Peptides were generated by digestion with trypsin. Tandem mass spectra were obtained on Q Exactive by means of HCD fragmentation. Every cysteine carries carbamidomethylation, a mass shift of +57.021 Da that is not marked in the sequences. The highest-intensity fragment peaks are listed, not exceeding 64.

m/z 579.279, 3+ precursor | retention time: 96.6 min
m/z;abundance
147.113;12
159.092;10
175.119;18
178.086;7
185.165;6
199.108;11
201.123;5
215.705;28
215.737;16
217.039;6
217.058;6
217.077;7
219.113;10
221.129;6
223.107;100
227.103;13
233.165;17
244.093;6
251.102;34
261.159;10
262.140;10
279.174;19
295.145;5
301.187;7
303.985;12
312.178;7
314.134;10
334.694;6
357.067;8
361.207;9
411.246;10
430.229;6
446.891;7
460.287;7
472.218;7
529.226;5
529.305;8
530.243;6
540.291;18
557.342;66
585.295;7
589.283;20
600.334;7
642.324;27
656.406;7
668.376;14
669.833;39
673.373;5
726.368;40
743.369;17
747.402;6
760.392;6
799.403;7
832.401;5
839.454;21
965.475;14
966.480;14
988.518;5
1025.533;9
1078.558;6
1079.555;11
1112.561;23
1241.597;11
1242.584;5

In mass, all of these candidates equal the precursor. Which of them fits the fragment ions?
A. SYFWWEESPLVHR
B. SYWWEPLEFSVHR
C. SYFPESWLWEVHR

Candidate C, SYFPESWLWEVHR. Matched fragment ions of the b and y series: 6 for A, 5 for B and 12 for C.

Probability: 99%
Annotation: 159.092 W immonium, 175.119 y1, 199.108 PE-28 internal, 223.107 a2, 227.103 PE internal, 251.102 b2, 312.178 y2, 314.134 PES internal, 411.246 y3, 446.891 y10^3, 540.291 y4, 669.833 y10^2, 726.368 y5, 743.369 y11^2, 839.454 y6, 1025.533 y7, 1112.561 y8, 1241.597 y9
Probably co-isolated: DYLHLPPEIVPATLR, charge 3, m/z 578.66; its peaks: 460.287 y4, 557.342 y5, 642.324 b5, 656.406 y6, 965.475 b8, 1078.558 b9